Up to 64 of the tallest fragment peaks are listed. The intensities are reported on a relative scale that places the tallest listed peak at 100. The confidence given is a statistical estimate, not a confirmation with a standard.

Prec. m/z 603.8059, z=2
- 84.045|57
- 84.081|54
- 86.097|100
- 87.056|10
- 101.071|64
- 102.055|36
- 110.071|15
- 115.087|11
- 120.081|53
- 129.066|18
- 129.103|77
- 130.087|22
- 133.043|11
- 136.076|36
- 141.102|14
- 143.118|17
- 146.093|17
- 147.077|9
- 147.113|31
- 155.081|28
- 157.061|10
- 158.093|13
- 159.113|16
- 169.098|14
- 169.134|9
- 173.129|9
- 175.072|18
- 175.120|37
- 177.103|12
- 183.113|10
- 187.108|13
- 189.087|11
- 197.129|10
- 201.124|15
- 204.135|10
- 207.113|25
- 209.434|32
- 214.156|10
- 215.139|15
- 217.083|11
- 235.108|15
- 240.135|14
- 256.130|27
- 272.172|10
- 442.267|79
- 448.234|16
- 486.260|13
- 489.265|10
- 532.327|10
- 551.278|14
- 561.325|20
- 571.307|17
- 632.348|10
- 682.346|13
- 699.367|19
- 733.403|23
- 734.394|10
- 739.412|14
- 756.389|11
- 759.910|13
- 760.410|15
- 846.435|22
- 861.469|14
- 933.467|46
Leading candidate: SSVSFQEPPTK (almost certain, 99%)
Monoisotopic mass: 1205.5928 Da
Error: +3.7 ppm
Bonds covered: 7 of 10
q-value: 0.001
Residues whose order the peaks leave open: P8-T10
Explained peaks:
- y1, 147.113
- y4, 442.267
- y5, 571.307
- y6, 699.367
- y7, 846.435
- y8, 933.467
- b2, 175.072
- y1-H2O, 129.103
- y1-NH3, 130.087
- y6-NH3, 682.346
- y10-H2O++, 551.278
- b2-H2O, 157.061
- b3-H2O, 256.130
- a2, 147.077
- E-H2O immonium, 84.045
- K-NH3 immonium, 84.081
- Q immonium, 101.071
- E immonium, 102.055
- F immonium, 120.081

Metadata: The material is from Toxoplasma gondii GT1. Conditions of this sample: material: tachyzoites. Peptides were produced with trypsin as the protease. Spectra from Q Exactive.